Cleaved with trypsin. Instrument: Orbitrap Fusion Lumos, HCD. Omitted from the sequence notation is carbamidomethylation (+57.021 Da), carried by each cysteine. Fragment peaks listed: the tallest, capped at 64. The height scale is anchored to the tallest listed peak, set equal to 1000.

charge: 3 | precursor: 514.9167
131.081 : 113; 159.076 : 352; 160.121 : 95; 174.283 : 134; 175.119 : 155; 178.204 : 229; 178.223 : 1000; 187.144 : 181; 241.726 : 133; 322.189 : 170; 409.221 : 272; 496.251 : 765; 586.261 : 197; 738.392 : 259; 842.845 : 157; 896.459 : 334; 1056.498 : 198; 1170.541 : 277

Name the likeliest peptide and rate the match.
1. TGTINCGTK[+114.0429]SSFR | 0.99

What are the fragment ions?
131.081 -> a2, 159.076 -> b2, 175.119 -> y1, 322.189 -> y2, 409.221 -> y3, 496.251 -> y4, 738.392 -> y5, 896.459 -> y7, 1056.498 -> y8, 1170.541 -> y9